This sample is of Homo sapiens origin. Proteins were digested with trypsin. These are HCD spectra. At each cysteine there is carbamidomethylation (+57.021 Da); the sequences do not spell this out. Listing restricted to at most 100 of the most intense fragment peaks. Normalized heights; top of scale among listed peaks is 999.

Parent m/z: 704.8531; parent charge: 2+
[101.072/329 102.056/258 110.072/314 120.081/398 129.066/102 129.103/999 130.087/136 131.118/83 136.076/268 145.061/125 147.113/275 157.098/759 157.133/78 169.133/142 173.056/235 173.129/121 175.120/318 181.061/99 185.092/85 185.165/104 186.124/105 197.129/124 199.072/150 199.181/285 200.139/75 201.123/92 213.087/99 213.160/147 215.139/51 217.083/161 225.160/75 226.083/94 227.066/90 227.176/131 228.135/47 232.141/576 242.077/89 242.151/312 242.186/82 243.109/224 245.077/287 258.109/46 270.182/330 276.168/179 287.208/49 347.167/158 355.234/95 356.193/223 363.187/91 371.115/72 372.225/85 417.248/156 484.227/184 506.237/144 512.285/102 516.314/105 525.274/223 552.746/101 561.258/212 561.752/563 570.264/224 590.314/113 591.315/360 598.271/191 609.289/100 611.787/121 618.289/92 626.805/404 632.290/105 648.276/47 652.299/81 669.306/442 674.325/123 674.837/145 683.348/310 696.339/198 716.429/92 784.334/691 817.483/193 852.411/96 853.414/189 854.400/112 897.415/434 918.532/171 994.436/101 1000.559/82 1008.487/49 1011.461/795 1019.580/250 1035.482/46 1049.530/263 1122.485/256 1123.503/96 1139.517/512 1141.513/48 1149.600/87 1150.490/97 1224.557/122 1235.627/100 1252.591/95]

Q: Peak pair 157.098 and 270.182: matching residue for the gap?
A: The match is leucine or isoleucine (L/I): gap 113.084, residue mass 113.084.

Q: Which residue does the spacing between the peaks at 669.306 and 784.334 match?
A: The step is 115.028; aspartate (D) has residue mass 115.027 and matches it.

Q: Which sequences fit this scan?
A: [+43.0058]-LIQNLDANHDGR
Confidence: 99%
Alternatives: none

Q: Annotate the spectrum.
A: 129.103 is a1; 1011.461 is y9; 157.098 is b1; 784.334 is y7; 232.141 is y2; 561.752 is y10-NH3++; 1139.517 is y10; 669.306 is y6; 897.415 is y8; 626.805 is y11++; 270.182 is b2; 101.072 is imm(Q); 175.120 is y1; 110.072 is imm(H); 242.151 is int IQ; 1122.485 is y10-NH3; 173.056 is int DG; 243.109 is int QN; 570.264 is y10++; 356.193 is int IQN; 561.258 is y10-H2O++; 696.339 is parent-NH3++; 598.271 is y5; 484.227 is y4; 347.167 is y3; 506.237 is y9++; 145.061 is int DG-CO; 512.285 is b4; 994.436 is y9-NH3; 609.289 is b11-NH3++; 1252.591 is y11; 618.289 is y11-NH3++; 242.186 is a2; 200.139 is int NL-CO; 228.135 is int NL

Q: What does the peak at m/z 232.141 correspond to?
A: Ion: y2. m/z: 232.141. Corresponds to the last 2 residues (GR), charge 1+.